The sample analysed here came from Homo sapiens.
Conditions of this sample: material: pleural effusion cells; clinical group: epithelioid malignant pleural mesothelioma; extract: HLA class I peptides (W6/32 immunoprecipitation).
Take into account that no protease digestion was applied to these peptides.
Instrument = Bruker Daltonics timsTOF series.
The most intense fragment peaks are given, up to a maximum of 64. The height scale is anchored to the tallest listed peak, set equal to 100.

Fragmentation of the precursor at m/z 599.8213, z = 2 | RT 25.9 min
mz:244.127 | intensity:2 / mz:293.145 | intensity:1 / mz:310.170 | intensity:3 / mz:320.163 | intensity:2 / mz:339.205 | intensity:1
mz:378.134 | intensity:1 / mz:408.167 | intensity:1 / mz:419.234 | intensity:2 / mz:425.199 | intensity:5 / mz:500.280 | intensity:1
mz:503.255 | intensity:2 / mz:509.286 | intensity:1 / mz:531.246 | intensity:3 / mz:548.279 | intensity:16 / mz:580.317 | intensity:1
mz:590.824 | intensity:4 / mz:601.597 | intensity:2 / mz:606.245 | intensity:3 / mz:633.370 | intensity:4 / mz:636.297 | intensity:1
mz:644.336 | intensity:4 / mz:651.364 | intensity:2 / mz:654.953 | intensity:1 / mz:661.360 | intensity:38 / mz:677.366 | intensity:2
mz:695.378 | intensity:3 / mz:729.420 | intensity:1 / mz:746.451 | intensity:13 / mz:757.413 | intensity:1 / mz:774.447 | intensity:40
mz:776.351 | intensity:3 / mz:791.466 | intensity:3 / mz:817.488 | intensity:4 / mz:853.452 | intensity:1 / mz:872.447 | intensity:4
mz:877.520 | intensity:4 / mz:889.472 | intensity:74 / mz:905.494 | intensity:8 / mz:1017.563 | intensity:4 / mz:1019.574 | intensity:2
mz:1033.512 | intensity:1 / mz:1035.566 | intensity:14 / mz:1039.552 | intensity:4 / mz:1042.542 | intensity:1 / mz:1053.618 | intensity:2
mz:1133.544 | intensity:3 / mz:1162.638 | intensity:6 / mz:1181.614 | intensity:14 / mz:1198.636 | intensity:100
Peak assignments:
m/z 310.170: y2
m/z 425.199: y3
m/z 651.364: y5
m/z 1042.542: y8
m/z 320.163: b2
m/z 419.234: b3
m/z 548.279: b4
m/z 661.360: b5
m/z 774.447: b6
m/z 889.472: b7
m/z 1017.563: b8
m/z 509.286: b8 2+
m/z 293.145: y2-NH3
m/z 408.167: y3-NH3
m/z 531.246: b4-NH3
m/z 644.336: b5-NH3
m/z 757.413: b6-NH3
m/z 872.447: b7-NH3
m/z 500.280: b8-H2O 2+
m/z 633.370: a5
m/z 746.451: a6
m/z 590.824: precursor-H2O 2+
m/z 1198.636: precursor
m/z 244.127: int DK
Plausible peptides:
#1 RYVELLDKY	very strong, 99%
Modifications: none; Elemental formula: C56H87N13O16; Precursor error: -9.4 ppm; Intensity explained: 79%; Bonds covered: 8 of 8